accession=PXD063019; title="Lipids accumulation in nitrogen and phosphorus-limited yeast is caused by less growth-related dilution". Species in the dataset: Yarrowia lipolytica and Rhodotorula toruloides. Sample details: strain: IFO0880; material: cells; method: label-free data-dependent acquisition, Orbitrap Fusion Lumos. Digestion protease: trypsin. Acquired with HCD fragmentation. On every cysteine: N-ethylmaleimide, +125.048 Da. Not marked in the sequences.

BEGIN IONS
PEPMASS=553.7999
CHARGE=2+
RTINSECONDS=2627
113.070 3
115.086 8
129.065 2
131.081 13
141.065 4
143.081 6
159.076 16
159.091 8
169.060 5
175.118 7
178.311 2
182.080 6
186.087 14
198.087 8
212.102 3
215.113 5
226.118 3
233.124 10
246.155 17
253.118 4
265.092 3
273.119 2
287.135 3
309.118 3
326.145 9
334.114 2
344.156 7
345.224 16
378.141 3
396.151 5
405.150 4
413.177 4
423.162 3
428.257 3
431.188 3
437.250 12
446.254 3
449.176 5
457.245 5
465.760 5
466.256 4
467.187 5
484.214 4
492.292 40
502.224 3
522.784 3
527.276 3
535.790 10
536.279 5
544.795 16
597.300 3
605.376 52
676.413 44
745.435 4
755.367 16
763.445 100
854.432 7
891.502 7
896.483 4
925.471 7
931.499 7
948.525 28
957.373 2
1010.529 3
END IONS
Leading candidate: GTGQSALFVAR (confident)
PTMs: none | Molecular formula: C48H79N15O15 | Bonds covered: 9 of 10 | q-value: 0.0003 | Measured neutral mass: 1105.585 Da | Order taken from the database: G1-T2
Ions assigned: 131.081 -> a2 | 141.065 -> b2-H2O | 159.076 -> b2 | 175.118 -> y1 | 186.087 -> internal GQ | 198.087 -> b3-H2O | 246.155 -> y2 | 273.119 -> internal GQS | 287.135 -> internal TGQ | 326.145 -> b4-H2O | 344.156 -> b4 | 345.224 -> y3 | 413.177 -> b5-H2O | 431.188 -> b5 | 437.250 -> y8-H2O^2 | 446.254 -> y8^2 | 465.760 -> y9-H2O^2 | 466.256 -> y9-NH3^2 | 484.214 -> b6-H2O | 492.292 -> y4 | 502.224 -> b6 | 544.795 -> prec-H2O^2 | 597.300 -> b7-H2O | 605.376 -> y5 | 676.413 -> y6 | 745.435 -> y7-H2O | 763.445 -> y7 | 891.502 -> y8 | 931.499 -> y9-NH3 | 948.525 -> y9